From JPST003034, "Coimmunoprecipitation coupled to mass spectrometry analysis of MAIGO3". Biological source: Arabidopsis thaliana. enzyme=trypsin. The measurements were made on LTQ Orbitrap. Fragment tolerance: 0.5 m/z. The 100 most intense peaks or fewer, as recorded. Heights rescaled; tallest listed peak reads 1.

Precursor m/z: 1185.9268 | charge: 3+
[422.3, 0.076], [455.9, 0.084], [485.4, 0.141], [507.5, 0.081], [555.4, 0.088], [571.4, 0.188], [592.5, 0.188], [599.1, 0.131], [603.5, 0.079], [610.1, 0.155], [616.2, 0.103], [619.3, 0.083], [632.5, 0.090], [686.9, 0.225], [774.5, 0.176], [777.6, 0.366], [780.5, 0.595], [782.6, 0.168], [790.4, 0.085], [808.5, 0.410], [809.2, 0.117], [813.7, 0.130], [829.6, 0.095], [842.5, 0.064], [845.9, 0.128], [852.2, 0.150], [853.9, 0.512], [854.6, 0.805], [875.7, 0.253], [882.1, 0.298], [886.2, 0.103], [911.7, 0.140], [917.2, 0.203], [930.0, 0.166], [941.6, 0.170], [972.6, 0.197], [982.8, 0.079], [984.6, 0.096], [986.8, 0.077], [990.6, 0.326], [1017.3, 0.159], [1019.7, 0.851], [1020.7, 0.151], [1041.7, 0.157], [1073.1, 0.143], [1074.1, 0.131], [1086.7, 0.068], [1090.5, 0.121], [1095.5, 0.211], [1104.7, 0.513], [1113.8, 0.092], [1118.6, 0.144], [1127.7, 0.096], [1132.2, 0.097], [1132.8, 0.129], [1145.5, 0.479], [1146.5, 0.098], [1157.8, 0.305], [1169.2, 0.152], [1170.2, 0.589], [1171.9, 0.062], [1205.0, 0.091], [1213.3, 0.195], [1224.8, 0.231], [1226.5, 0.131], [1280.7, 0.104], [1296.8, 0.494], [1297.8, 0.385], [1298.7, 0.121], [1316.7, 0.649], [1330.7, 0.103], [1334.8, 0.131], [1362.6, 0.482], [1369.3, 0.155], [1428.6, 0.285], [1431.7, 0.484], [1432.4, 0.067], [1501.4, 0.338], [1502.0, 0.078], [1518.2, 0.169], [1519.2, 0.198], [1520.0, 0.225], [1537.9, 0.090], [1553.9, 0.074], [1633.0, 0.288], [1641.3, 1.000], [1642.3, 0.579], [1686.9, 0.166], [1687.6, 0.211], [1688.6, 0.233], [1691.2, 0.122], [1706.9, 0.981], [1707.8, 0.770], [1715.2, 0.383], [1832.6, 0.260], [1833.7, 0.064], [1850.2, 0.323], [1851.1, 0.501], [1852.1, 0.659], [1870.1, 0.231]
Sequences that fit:
#1 [Gln->pyro-Glu]-QYFLGLEKGLAGSGNPAYPGGPFFNPLGFGKDEK: strong, 90%
Elemental formula: C168H239N39O47; Monoisotopic mass: 3554.7511 Da; Precursor mass error: +2.1 ppm; Backbone bonds with an ion: 10 of 33; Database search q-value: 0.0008; Protein match: Photosystem I chlorophyll a/b-binding protein 3-1, chloroplastic (LHCA3, Q9SY97); Position in protein: 183-216; Protein's organism: Arabidopsis thaliana
Labelled peaks: 422.3 [b(3)] | 592.5 [b(5)] | 780.5 [y(7)] | 808.5 [b(16)++] | 972.6 [y(9)-H2O] | 990.6 [y(9)] | 1019.7 [y(19)++ or b(9)] | 1086.7 [y(10)-H2O] | 1104.7 [y(10)] | 1132.8 [b(10)] | 1502.0 [b(15)-NH3] | 1519.2 [b(30)++] | 1641.3 [b(32)++ or y(32)++] | 1686.9 [b(17)] | 1706.9 [y(16)] | 1707.8 [y(16) iso1] | 1870.1 [y(17)]